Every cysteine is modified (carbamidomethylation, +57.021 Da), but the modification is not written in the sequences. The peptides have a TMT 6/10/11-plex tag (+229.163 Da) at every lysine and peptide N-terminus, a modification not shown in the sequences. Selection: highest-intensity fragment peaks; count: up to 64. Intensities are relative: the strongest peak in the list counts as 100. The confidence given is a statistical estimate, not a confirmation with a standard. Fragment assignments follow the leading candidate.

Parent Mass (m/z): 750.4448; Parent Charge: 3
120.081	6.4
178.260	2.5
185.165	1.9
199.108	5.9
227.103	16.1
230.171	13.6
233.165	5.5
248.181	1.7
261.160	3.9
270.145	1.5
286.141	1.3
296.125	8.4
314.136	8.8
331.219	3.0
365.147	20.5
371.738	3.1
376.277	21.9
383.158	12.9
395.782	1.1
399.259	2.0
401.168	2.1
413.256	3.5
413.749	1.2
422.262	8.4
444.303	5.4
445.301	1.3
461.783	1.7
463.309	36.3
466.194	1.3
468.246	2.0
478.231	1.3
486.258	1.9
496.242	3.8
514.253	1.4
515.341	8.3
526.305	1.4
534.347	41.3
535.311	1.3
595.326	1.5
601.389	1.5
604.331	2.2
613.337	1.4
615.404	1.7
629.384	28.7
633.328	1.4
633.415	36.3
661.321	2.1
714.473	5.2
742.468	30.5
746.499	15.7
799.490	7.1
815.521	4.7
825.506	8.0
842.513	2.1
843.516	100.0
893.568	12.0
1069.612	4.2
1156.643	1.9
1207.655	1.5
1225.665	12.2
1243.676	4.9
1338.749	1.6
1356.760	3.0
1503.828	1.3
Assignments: y1 (376.277) | y2 (463.309) | y3 (534.347) | y4 (633.415) | y5 (746.499) | y6 (893.568) | b1 (331.219) | b2 (444.303) | b3 (515.341) | b4 (629.384) | b5 (742.468) | b6 (843.516) | b8 (1069.612) | b9 (1156.643) | b10 (1243.676) | b11 (1356.760) | b12 (1503.828) | y2-18 (445.301) | y4-18 (615.404) | b6-18 (825.506) | b10-18 (1225.665) | b11-18 (1338.749) | a4 (601.389) | a5 (714.473) | a6 (815.521) | internal TP (199.108) | internal PE (227.103) | internal LF-28 (233.165) | internal LF (261.160) | internal PES-18 (296.125) | internal PES (314.136) | internal PESS (401.168) | internal PESSL (514.253) | internal PESSLF (661.321) | imm. F (120.081) | tag ion (230.171)
Proposed peptide: TLANLTPESSLFIVASK
How sure: secure
PTMs: only the fixed ones
Calculated mass: 2248.3084 Da
Share of listed intensity explained: 83%
Backbone bonds with an ion: 15 of 16
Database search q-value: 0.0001
Neutral mass: 2248.313 Da
Stretches of unproven order: P7-E8

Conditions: The sample was sourced from Cricetulus griseus. Sample details: tmt channels: CHO-K1-IgG cells, CHL-YN-IgG cells, lung tissue (triplicates); fraction: 24. enzyme=trypsin. Setup: Orbitrap Fusion Lumos, HCD.